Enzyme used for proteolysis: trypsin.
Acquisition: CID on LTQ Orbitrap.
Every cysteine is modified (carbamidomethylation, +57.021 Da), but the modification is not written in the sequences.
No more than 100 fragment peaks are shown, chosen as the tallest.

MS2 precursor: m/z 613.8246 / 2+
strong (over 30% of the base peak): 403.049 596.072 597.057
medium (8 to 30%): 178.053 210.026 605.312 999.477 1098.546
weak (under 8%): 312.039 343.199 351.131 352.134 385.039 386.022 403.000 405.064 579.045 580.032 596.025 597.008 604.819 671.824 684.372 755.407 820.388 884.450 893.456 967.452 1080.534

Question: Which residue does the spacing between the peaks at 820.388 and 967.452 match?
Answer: The spacing of 147.064 matches phenylalanine (F), whose residue mass is 147.068.

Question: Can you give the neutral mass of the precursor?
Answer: 1225.635 Da, the result of (m/z minus 1.00728) times 2.

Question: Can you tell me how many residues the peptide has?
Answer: The peptide has 10 residues.

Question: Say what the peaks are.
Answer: 684.37 [y5] | 755.41 [y6] | 884.45 [y7] | 999.48 [y8] | 1098.55 [y9] | 343.20 [b3] | 820.39 [b7] | 967.45 [b8] | 1080.53 [b9] | 604.82 [prec-H2O++] | 605.31 [prec-NH3++]

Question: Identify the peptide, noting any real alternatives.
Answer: {"KVDEAYNFLK": 0.99}